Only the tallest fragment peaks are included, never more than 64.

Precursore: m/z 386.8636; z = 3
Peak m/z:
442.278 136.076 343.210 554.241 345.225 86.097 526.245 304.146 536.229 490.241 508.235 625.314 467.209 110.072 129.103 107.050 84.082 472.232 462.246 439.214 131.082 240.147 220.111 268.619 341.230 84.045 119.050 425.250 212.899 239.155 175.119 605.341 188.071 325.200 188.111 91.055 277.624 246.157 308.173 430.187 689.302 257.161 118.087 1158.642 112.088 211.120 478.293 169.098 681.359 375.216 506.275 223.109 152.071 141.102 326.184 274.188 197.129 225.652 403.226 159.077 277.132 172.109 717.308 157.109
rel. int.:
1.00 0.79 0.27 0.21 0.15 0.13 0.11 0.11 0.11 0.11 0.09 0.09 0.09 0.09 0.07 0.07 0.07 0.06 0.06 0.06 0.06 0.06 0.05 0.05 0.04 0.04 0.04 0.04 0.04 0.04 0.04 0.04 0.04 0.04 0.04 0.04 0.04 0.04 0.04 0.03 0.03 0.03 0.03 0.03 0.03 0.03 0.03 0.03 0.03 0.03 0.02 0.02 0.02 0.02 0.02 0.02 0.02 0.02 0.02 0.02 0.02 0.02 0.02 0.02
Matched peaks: y4 = 442.278, imm(Y) = 136.076, b4 = 554.241, y3 = 345.225, a4 = 526.245, b2 = 304.146, b4-H2O = 536.229, b4-CH4SO = 490.241, b3 = 467.209, a3 = 439.214, b2-CH4SO = 240.147, b4-H2O(2+) = 268.619, y4-NH3 = 425.250, y5 = 605.341, int. PAR = 325.200, b4(2+) = 277.624, y2-NH3 = 257.161, y1 = 118.087, imm(R-NH3) = 112.088, int. PA = 169.098, int. PA-CO = 141.102, y2 = 274.188, b5 = 717.308
Assignment: RM[+15.9949]YSYPARV
Match confidence: 0.99
Formula: C51H79N15O14S; Theoretical neutral mass: 1157.5652 Da; Share of listed intensity explained: 62%; Bond coverage: 7 of 8; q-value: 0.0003; From protein: Heterogeneous nuclear ribonucleoproteins C1/C2 (HNRNPC, P07910); Taxon: Homo sapiens; Observed mass: 1157.569 Da; Order not fixed by the main ion series: R1-M2

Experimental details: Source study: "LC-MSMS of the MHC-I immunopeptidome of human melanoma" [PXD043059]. The sample comes from Homo sapiens. Recorded for this sample: extract: MHC class I immunoprecipitated peptides. There was no protease digestion in this experiment. The instrument in this experiment was orbitrap.